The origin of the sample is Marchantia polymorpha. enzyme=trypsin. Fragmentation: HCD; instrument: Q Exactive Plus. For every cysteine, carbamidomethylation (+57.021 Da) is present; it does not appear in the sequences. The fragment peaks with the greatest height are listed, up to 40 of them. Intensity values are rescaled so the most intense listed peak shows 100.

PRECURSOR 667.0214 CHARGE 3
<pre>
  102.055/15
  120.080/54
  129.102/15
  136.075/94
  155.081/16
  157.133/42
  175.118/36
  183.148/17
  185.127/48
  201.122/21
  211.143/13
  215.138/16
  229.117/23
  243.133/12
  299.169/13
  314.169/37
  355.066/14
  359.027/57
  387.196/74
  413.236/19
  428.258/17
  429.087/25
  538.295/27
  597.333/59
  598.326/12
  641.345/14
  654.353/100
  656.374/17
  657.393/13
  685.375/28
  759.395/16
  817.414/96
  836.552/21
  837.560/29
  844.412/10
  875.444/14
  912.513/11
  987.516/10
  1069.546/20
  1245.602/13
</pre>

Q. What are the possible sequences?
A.
1. ALEVLDLGSNGLYGPIPDR - near certain, 99%

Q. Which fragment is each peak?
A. {"immonium E": 102.06, "immonium Y": 136.08, "GP internal": 155.08, "a2": 157.13, "y1": 175.12, "PI-CO internal": 183.15, "b2": 185.13, "EV-CO internal": 201.12, "PI internal": 211.14, "LE-CO internal": 215.14, "EV internal": 229.12, "LE internal": 243.13, "y5 2+": 299.17, "b3": 314.17, "y3": 387.20, "b4": 413.24, "y5": 597.33, "b6": 641.35, "y6": 654.35, "y7": 817.41, "y9": 987.52, "b11": 1069.55, "y12": 1245.60}

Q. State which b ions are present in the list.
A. b2, b3, b4, b6 and b11.

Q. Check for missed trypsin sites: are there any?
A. No site was missed.

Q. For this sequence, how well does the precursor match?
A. The calculated m/z comes out at 667.0213, for an error of +0.1 ppm.

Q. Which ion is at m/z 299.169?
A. The peak at m/z 299.169 is y5 2+: the last 5 residues (PIPDR), charge 2+.